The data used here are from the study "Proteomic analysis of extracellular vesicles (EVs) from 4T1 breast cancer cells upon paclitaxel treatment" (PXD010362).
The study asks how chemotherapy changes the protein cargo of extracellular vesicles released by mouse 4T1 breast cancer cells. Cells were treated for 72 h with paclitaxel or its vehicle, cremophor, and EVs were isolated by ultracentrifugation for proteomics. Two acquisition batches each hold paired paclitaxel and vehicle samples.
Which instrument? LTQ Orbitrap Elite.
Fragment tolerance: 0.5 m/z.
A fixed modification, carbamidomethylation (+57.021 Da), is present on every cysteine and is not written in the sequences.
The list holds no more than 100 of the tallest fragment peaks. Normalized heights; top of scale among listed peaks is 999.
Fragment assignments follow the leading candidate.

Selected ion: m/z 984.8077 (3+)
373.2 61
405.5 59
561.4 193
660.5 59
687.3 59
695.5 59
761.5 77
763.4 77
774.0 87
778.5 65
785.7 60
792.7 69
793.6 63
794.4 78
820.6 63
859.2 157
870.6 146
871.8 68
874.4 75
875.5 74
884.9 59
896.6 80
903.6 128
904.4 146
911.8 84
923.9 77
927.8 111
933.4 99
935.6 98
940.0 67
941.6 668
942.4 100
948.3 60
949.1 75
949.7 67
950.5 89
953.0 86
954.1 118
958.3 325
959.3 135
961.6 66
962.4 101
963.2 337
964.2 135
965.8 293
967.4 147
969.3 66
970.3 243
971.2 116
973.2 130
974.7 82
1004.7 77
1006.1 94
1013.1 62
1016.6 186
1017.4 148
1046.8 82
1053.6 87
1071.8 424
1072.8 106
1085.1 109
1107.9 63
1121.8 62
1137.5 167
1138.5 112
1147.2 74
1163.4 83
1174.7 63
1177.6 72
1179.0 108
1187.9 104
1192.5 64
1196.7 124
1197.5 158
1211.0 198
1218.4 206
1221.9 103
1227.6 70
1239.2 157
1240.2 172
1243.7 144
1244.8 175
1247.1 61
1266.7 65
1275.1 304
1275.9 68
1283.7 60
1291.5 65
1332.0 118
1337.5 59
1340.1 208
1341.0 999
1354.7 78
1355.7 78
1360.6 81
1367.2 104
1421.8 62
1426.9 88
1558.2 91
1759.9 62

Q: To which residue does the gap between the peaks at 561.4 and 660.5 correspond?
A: gap=99.1; residue=valine (V); residue mass=99.1

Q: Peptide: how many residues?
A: 28 residues in total.

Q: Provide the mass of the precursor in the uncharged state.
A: First m/z − 1.00728, then × 3: 2951.401 Da.

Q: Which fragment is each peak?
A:
561.4 y5+
660.5 y6+ +V
870.6 y8+ +PL
927.8 y9+ +G
1071.8 y11+ +SG
1243.7 y13+ +GD
1016.6 y20++
1137.5 y22++ +LK
1211.0 y23++ +F
1239.2 y24++ +G
1275.1 y25++ +A
1421.8 b13+
941.6 b17++
1147.2 b22++
1196.7 b23++ +V
1247.1 b24++ +T
1340.1 b26++ +AD
1053.6 y11-H2O+
961.6 b9-NH3+
1004.7 b19-H2O++
1187.9 b23-H2O++
903.6 b8-H2O+ or y26+++
871.8 y8+ 13C
1072.8 y11+ 13C

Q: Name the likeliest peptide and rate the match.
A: MLCAGFLKGEKDACQGDSGGPLVTADVR
P(correct): 99%